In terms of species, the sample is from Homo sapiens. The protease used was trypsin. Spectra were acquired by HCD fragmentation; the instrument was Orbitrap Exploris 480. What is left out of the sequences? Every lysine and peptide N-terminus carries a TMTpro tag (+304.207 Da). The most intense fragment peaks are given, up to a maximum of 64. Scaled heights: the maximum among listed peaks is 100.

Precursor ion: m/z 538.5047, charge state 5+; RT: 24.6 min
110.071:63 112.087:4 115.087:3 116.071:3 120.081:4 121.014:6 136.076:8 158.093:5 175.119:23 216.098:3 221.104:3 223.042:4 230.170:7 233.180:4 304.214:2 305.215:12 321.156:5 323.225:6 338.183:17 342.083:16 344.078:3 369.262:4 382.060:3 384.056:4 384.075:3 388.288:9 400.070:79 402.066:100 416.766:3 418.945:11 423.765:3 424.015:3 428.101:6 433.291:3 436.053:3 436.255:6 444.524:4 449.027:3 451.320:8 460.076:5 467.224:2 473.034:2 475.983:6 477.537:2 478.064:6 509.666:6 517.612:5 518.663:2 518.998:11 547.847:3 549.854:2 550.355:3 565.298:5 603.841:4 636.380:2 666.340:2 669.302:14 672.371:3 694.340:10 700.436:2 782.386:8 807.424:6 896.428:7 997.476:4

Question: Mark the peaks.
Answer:
175.119,y1
338.183,y2
467.224,y3
669.302,y5
782.386,y6
896.428,y7
997.476,y8
369.262,b1++
433.291,b2++
475.983,b4+++
518.998,b5+++
636.380,b8+++
158.093,y1-NH3
321.156,y2-NH3
110.071,imm(H)
112.087,imm(R-NH3)
136.076,imm(Y)
305.215,whole tag

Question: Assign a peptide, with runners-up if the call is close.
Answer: KQQKEHTNLMAEYR
Probability: 99%

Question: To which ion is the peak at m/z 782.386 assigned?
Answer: m/z 782.386 = y6; the last 6 residues (LMAEYR), charge 1+.

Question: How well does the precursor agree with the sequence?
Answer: theoretical_mz=538.5073; error=-4.7 ppm.

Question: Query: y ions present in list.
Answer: y1, y2, y3, y5, y6, y7 and y8.